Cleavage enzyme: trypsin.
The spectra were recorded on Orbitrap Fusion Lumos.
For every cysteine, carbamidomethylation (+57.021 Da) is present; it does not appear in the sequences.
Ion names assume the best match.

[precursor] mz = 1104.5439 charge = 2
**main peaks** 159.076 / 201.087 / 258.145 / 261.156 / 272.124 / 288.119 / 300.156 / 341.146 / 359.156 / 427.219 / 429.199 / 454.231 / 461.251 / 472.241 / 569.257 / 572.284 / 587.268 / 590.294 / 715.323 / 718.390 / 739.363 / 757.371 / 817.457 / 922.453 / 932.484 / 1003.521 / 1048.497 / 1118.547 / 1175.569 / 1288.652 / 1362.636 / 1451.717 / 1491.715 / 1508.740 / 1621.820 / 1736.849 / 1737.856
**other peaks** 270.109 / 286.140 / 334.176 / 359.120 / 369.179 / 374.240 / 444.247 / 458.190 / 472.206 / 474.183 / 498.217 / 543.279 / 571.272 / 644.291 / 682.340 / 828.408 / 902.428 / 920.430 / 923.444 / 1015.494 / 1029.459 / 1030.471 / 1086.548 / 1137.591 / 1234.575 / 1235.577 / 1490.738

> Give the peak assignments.
461.251 -> y3 +WQK | 590.294 -> y4 +E | 718.390 -> y5 +K | 817.457 -> y6 +V | 932.484 -> y7 +D | 1003.521 -> y8 +A | 1118.547 -> y9 +D | 1175.569 -> y10 +G | 1288.652 -> y11 +L | 1451.717 -> y12 +Y | 1508.740 -> y13 +G | 1621.820 -> y14 +L | 1736.849 -> y15 +D | 159.076 -> b2 +SA | 288.119 -> b3 +E | 359.156 -> b4 +A | 472.241 -> b5 +L | 587.268 -> b6 +D | 757.371 -> b8 +LG | 920.430 -> b9 +Y | 258.145 -> y2-NH3 | 572.284 -> y4-H2O | 1490.738 -> y13-H2O | 1491.715 -> y13-NH3 | 270.109 -> b3-H2O | 341.146 -> b4-H2O | 454.231 -> b5-H2O | 569.257 -> b6-H2O | 682.340 -> b7-H2O | 739.363 -> b8-H2O | 902.428 -> b9-H2O | 444.247 -> a5 | 201.087 -> int AE | 272.124 -> int AEA | 286.140 -> int DLG | 300.156 -> int ALD | 334.176 -> int LGY | 359.120 -> int GDAD | 429.199 -> int EALD | 1737.856 -> y15 isotope

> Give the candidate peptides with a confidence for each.
1. SAEALDLGYLGDADVKEWQK | very strong, 99%

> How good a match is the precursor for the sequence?
Calc. m/z 1104.5446, error -0.6 ppm.

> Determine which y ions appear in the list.
y3, y4, y5, y6, y7, y8, y9, y10, y11, y12, y13, y14 and y15.

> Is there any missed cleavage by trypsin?
n = 1; after K16.

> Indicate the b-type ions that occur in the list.
b2, b3, b4, b5, b6, b8 and b9.